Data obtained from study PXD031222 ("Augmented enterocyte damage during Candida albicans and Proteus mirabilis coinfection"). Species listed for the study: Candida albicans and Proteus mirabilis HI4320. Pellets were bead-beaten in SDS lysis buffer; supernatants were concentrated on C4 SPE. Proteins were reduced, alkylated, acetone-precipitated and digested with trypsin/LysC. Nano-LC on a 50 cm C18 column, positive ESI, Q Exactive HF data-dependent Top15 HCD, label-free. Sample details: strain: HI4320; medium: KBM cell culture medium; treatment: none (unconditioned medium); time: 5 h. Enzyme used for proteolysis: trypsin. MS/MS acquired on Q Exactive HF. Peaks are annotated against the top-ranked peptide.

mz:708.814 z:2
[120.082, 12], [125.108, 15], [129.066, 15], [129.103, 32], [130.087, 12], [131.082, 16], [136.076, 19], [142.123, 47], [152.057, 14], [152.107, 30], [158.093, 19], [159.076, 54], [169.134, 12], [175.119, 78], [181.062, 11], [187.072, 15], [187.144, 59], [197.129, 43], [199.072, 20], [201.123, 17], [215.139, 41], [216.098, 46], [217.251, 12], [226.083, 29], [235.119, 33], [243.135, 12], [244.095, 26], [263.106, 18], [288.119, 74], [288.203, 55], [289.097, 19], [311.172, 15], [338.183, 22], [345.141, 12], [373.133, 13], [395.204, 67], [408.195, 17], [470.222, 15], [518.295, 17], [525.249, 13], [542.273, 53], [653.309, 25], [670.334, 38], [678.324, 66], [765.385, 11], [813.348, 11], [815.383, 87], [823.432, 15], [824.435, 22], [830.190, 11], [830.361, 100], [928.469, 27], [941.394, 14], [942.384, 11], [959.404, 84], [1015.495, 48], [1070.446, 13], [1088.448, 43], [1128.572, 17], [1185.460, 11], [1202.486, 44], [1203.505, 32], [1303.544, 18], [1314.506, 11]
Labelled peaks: 120.08 -> imm(F) | 136.08 -> imm(Y) | 158.09 -> y1-NH3+ | 175.12 -> y1+ | 187.14 -> a2+ | 197.13 -> b2-H2O+ | 215.14 -> b2+ | 216.10 -> internal-TN | 226.08 -> internal-NE-H2O | 244.10 -> internal-NE | 289.10 -> internal-C[Carbamidomethyl]Q | 311.17 -> b3-H2O+ | 338.18 -> y2+ | 345.14 -> internal-TNE | 373.13 -> internal-NEE | 395.20 -> y3+ | 525.25 -> y4-NH3+ | 542.27 -> y4+ | 653.31 -> y5-NH3+ | 670.33 -> y5+ | 830.36 -> y6+ | 941.39 -> y7-H2O+ | 942.38 -> y7-NH3+ | 959.40 -> y7+ | 1070.45 -> y8-H2O+ | 1088.45 -> y8+ | 1185.46 -> y9-NH3+ | 1202.49 -> y9+ | 1303.54 -> y10+
Sequence: LTNEEC[Carbamidomethyl]QFGYR
How sure: 99%
Theoretical neutral mass: 1415.6140 Da | Share of listed intensity explained: 52% | Bond coverage: 10 of 10 | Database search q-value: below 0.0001 | Protein match: UDP-N-acetylenolpyruvoylglucosamine reductase (murB, B4F1H7) | Species: Proteus mirabilis
Likely co-fragmented peptide: TGELSIHC[Carbamidomethyl]TELR (2+), giving 159.08 -> b2+ | 288.12 -> b3+ | 288.20 -> y2+ | 518.30 -> y4+ | 678.32 -> y5+ | 815.38 -> y6+ | 928.47 -> y7+ | 1015.50 -> y8+